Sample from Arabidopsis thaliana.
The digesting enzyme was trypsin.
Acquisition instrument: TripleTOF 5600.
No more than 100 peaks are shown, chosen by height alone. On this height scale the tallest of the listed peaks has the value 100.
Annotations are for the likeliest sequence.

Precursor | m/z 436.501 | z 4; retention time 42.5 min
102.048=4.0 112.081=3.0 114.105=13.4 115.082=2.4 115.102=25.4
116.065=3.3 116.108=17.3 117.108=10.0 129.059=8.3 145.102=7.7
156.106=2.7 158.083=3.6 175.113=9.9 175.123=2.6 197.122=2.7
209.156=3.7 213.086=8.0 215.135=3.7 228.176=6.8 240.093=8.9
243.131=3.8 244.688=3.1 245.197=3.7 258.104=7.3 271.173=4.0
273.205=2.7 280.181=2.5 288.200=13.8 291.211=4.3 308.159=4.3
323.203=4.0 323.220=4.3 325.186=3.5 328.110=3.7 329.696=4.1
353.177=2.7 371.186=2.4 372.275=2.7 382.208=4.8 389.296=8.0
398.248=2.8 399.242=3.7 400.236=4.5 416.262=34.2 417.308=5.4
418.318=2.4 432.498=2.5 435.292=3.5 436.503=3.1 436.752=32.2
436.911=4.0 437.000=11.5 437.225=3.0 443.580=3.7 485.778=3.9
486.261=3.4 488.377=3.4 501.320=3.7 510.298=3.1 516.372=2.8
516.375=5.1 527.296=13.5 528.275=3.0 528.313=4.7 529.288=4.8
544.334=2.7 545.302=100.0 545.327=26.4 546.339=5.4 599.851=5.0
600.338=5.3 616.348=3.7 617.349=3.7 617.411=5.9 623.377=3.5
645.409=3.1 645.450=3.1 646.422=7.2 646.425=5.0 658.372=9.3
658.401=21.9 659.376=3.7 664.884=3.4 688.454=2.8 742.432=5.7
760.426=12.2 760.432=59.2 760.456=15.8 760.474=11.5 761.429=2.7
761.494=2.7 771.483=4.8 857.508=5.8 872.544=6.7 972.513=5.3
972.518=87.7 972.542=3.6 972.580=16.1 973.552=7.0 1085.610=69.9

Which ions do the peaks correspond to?
y1 +R = 175.123; y2 +I = 288.200; y3 +Q = 416.262; y4 +E = 545.302; y5 +L = 658.401; y5++ = 329.696; y6 +L = 771.483; b1 +[+144.1021]-K[+144.1021] = 417.308; b1++ = 209.156; b2 +V = 516.375; b3 +E = 645.409; b4 +D = 760.456; b5 +P = 857.508; b6 +D = 972.518; b7 +L = 1085.610; b8++ +L = 599.851; y2-NH3 = 271.173; y3-H2O = 398.248; y3-NH3 = 399.242; y4-H2O = 527.296; y4-NH3 = 528.275; b4-H2O = 742.432; a2 = 488.377; a3 = 617.411; precursor++++ = 436.503; int. DP = 213.086; reporter = 114.105; reporter = 115.102; reporter = 116.108; reporter = 117.108

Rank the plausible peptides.
[+144.1021]-K[+144.1021]VEDPDLLEQIR
Confidence in the match: high, 99%